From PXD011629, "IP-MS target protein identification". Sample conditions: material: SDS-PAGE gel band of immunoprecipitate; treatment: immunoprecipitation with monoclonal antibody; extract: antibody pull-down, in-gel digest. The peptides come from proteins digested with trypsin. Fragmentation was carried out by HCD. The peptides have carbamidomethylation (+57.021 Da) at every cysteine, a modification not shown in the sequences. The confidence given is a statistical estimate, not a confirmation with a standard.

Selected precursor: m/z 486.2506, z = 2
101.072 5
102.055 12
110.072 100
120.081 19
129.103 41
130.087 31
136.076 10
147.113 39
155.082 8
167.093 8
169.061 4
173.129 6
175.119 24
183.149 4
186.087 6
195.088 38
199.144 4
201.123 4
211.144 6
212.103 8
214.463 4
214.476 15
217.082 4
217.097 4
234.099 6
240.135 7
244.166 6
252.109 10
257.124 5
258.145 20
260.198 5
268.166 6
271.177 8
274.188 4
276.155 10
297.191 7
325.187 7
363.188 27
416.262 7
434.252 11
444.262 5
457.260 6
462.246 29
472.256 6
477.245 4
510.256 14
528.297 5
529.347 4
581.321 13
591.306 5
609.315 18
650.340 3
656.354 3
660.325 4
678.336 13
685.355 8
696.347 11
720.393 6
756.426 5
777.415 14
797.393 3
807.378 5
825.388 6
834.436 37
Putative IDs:
* HGGPLFSEK	0.99
Chemical formula: C44H66N12O13 | Calculated monoisotopic mass: 970.4872 Da | Precursor error: -0.6 ppm | Backbone bonds with an ion: 7 of 8 | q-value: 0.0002 | Protein match: Ras-related protein Rab-43 (RAB43, Q86YS6) | Location: 184-192 | Measured neutral mass: 970.487 Da
What each peak is: 102.055 imm(E), 110.072 imm(H), 120.081 imm(F), 129.103 y1-H2O, 130.087 y1-NH3, 147.113 y1, 155.082 GP internal, 167.093 a2, 183.149 PL-CO internal, 195.088 b2, 211.144 PL internal, 212.103 GGP internal, 217.082 SE internal, 234.099 b3-H2O, 252.109 b3, 258.145 y2-H2O, 268.166 GPL internal, 276.155 y2, 325.187 GGPL internal, 363.188 y3, 434.252 a5, 462.246 b5, 477.245 precursor-H2O++, 510.256 y4, 581.321 a6, 591.306 b6-H2O, 609.315 b6, 678.336 b7-H2O, 696.347 b7, 720.393 y6, 777.415 y7, 797.393 a8, 807.378 b8-H2O, 825.388 b8, 834.436 y8